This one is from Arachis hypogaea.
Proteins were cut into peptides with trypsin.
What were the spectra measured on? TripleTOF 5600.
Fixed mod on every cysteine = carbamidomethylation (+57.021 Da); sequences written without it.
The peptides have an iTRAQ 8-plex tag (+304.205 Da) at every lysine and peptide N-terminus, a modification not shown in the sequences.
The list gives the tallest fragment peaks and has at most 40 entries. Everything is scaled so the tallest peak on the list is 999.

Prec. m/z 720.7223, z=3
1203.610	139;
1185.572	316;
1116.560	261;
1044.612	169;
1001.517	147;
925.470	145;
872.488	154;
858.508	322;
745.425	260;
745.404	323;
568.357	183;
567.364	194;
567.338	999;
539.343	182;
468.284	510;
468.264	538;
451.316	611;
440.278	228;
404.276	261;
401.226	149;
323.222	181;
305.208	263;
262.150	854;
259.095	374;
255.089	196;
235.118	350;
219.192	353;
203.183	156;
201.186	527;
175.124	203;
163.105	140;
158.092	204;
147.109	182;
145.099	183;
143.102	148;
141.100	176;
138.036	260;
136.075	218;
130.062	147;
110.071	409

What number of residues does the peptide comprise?
It contains 17 residues.

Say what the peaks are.
262.150 y2, 745.425 y7, 858.508 y8, 1044.612 y10, 468.284 b1, 567.338 b2, 401.226 b4^2, 872.488 b5, 1001.517 b6, 1116.560 b7, 1203.610 b8, 158.092 y1-NH3, 1185.572 b8-H2O, 440.278 a1, 539.343 a2, 235.118 internal-PH, 110.071 immonium H, 136.075 immonium Y

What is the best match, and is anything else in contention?
YVPHAEDSVLGIVVDSR
Conf.: very strong, 99%